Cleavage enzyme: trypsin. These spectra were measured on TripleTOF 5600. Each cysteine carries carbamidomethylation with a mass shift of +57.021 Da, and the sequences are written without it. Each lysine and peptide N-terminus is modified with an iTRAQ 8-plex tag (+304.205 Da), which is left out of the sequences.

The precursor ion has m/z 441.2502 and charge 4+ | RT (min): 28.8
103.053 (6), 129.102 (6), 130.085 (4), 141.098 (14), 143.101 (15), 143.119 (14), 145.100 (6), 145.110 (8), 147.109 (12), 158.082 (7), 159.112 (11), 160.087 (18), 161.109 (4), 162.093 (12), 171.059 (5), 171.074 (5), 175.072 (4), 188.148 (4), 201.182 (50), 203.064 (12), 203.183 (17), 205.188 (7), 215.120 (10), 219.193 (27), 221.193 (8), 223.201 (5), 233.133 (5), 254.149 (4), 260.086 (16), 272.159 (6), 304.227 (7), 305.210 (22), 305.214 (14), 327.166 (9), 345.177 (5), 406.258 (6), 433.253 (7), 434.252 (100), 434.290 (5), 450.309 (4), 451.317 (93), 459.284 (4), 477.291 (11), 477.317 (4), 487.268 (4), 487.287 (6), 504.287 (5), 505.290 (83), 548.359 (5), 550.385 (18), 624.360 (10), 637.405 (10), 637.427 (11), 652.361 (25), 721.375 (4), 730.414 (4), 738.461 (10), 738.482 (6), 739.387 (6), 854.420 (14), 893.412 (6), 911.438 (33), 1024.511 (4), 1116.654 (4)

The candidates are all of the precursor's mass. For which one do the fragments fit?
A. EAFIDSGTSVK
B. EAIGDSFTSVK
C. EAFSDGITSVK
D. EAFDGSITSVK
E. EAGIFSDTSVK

Candidate C, EAFSDGITSVK. b and y ions matched to peaks: 8 for A, 7 for B, 11 for C, 9 for D and 7 for E.

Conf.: 0.99
Labelled peaks:
451.32	y1
550.39	y2
637.43	y3
738.46	y4
434.25	b1
505.29	b2
652.36	b3
739.39	b4
854.42	b5
911.44	b6
1024.51	b7
434.29	y1-NH3
487.29	b2-H2O
721.38	b4-H2O
406.26	a1
477.29	a2
624.36	a3
175.07	int(SD-CO)
203.06	int(SD)
254.15	int(GIT-H2O)
260.09	int(SDG)
272.16	int(GIT)
305.21	whole tag